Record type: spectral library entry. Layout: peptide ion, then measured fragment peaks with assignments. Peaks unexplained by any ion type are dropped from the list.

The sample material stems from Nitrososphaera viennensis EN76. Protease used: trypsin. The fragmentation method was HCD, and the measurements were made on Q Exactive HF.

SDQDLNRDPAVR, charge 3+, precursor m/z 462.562
mass=158.092, height=97 = y1-NH3
mass=175.071, height=316 = a2
mass=175.119, height=162 = y1
mass=203.066, height=439 = b2
mass=414.226, height=119 = y7++
mass=442.276, height=999 = y4
mass=470.770, height=347 = y8++
mass=528.282, height=602 = y9++
mass=583.797, height=560 = y10-NH3++
mass=592.310, height=744 = y10++
mass=649.825, height=314 = y11++
mass=810.420, height=102 = y7-NH3
Confidence: almost certain

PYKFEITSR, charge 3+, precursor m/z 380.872
mass=120.080, height=421 = Imm-F
mass=136.075, height=214 = Imm-Y
mass=158.092, height=63 = y1-NH3
mass=175.118, height=259 = y1
mass=182.103, height=55 = y3++
mass=189.086, height=38 = int TS
mass=195.112, height=36 = b3++
mass=233.128, height=190 = a2
mass=245.124, height=76 = y2-NH3
mass=259.641, height=32 = b4-H2O++
mass=261.122, height=84 = b2
mass=262.150, height=260 = y2
mass=277.117, height=62 = int FE
mass=292.164, height=190 = int YK
mass=345.187, height=65 = y3-H2O
mass=346.171, height=69 = y3-NH3
mass=363.197, height=999 = y3
mass=367.695, height=26 = y6-H2O++
mass=374.869, height=97 = parent-H2O+++
mass=389.219, height=37 = b3
mass=389.709, height=39 = b6++
mass=432.233, height=56 = y7-NH3++
mass=439.232, height=43 = int YKF
mass=440.746, height=203 = y7++
mass=476.281, height=448 = y4
mass=518.273, height=29 = b4-H2O
mass=522.278, height=244 = y8++
mass=536.286, height=62 = b4
mass=568.275, height=39 = int YKFE
mass=587.314, height=74 = y5-H2O
mass=605.323, height=259 = y5
mass=665.326, height=89 = b5
mass=734.379, height=40 = y6-H2O
mass=752.391, height=799 = y6
Confidence: almost certain

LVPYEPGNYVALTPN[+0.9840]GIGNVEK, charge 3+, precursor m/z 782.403
mass=136.075, height=202 = Imm-Y
mass=147.112, height=44 = y1
mass=171.113, height=44 = int VA
mass=185.128, height=39 = int AL
mass=185.164, height=244 = a2
mass=213.159, height=143 = b2
mass=233.128, height=145 = int PY-CO
mass=261.123, height=88 = int PY
mass=269.124, height=43 = int PGN
mass=276.155, height=37 = y2
mass=286.176, height=45 = int ALT
mass=390.165, height=199 = int PYE
mass=432.187, height=55 = int PGNY
mass=464.738, height=497 = y9++
mass=515.263, height=54 = y10++
mass=531.253, height=39 = int PGNYV
mass=546.286, height=77 = y5
mass=554.257, height=47 = int PN[+0.9840]GIGN
mass=602.291, height=75 = int PGNYVA
mass=658.281, height=109 = int PYEPGN
mass=716.389, height=194 = y7
mass=831.416, height=249 = y8
mass=863.445, height=40 = y17-H2O++
mass=863.944, height=46 = y17-H2O++ M+1
mass=910.462, height=88 = y9-H2O
mass=928.471, height=999 = y9
mass=1029.516, height=122 = y10
mass=1033.496, height=38 = b9
mass=1142.601, height=55 = y11
mass=1203.601, height=52 = b11
mass=1213.638, height=77 = y12
Confidence: almost certain